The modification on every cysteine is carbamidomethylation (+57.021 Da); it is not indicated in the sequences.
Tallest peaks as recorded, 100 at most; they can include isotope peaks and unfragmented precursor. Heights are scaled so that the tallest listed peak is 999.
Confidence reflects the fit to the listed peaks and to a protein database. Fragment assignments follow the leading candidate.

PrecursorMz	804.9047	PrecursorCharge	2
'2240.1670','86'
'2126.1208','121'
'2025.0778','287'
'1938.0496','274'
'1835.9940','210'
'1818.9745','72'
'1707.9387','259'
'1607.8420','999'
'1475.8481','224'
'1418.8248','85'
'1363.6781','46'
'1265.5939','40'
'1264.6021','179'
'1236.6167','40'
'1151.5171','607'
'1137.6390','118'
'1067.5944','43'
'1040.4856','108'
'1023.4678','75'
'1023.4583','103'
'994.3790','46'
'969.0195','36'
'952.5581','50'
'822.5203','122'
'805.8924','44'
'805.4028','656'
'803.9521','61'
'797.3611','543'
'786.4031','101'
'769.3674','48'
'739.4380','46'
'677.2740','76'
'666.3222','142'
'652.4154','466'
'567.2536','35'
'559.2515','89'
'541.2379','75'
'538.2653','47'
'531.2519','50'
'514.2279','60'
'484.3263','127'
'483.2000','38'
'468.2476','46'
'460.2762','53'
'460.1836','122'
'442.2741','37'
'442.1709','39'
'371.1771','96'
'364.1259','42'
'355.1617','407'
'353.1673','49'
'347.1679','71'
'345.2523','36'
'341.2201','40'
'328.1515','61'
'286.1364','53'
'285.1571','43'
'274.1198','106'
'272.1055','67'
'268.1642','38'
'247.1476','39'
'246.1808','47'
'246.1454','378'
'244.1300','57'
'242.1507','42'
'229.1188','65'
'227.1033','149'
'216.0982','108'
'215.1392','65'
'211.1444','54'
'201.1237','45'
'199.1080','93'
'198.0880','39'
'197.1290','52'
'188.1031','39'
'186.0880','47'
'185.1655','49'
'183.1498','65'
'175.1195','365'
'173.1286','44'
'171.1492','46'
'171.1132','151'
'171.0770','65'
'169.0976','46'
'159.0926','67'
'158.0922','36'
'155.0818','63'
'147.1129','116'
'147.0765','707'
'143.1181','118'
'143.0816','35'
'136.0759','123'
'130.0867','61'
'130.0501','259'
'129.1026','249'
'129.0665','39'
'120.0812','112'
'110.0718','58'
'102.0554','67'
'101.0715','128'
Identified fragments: 147.08 is y1 +Q; 246.15 is y2 +V; 538.27 is b5; 666.32 is b7 +GA; 797.36 is b8 +M; 1023.46 is b10 +PE; 1151.52 is b11 +Q; 1264.60 is b12 +I; 1363.68 is b13 +V; 129.07 is y1-H2O; 130.05 is y1-NH3; 229.12 is y2-NH3; 567.25 is b11-H2O++; 769.37 is a8; 341.22 is int QIV; 355.16 is int PEQ; 468.25 is int PEQI; 101.07 is imm(Q); 102.06 is imm(E); 110.07 is imm(H); 247.15 is y2 13C
Shortlist:
#1 TGIEHGAMPEQIVVQ (confidence 98%)
Mods: none; Elemental formula: C69H113N19O23S; Theoretical neutral mass: 1607.7977 Da; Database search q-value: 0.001; From protein: Cohesin subunit SA-1 (STAG1, Q8WVM7); Position in protein: 722-736; Species: Homo sapiens; Observed mass: 1607.795 Da; Peptide ends: one end was not made by the enzyme; Order taken from the database: T1-H5, G6-A7, P9-E10

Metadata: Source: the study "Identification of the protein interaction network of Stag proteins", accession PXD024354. This one is from Homo sapiens. Sample conditions: strain: HCT116 RAD21-mAID-mClover OsTIR1; material: chromatin-bound protein immunoprecipitate. The protease used was trypsin. Instrument | Q Exactive. Where isotope peaks gave a fragment's charge, it was converted to its singly charged m/z.